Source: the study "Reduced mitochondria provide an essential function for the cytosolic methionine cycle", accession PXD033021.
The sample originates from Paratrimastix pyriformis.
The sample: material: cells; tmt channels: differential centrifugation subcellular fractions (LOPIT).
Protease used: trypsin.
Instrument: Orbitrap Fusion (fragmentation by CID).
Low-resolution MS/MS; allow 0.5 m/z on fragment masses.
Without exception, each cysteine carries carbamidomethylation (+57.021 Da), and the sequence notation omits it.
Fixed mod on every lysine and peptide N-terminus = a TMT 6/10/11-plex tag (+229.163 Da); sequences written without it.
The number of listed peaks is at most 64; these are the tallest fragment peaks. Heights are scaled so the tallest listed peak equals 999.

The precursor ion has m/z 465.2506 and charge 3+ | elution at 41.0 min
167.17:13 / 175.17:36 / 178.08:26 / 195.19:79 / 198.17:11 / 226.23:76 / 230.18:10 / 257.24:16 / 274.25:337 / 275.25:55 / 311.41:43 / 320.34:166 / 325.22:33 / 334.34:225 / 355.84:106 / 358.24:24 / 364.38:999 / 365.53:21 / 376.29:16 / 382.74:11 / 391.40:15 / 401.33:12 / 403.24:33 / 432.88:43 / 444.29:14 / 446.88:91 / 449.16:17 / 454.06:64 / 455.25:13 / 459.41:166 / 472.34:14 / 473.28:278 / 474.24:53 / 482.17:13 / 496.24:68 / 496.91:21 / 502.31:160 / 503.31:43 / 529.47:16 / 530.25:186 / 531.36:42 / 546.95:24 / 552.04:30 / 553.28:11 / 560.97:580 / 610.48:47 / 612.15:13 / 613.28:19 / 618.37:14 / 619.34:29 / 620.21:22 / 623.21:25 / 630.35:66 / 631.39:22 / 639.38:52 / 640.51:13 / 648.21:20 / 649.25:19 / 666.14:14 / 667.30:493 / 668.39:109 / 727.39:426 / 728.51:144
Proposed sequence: GAN[+0.9840]GHPQVEVR
Reliability: 98%
Alternatives: none
Modifications: deamidation on N3; Formula: C56[13C]4H97N18[15N]O19; Share of listed intensity explained: 80%; Bonds covered: 9 of 10; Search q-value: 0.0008
Fragment ions: 175.17 is y1 | 274.25 is y2 | 403.24 is y3 | 502.31 is y4 | 630.35 is y5 | 727.39 is y6 | 364.38 is y6^2 | 432.88 is y7^2 | 358.24 is b2 | 473.28 is b3 | 530.25 is b4 | 667.30 is b5 | 334.34 is b5^2 | 446.88 is b7^2 | 496.24 is b8^2 | 560.97 is b9^2 | 610.48 is b10^2 | 459.41 is precursor-18^3 | 474.24 is b3 13C | 503.31 is y4 13C | 531.36 is b4 13C | 631.39 is y5 13C | 668.39 is b5 13C | 728.51 is y6 13C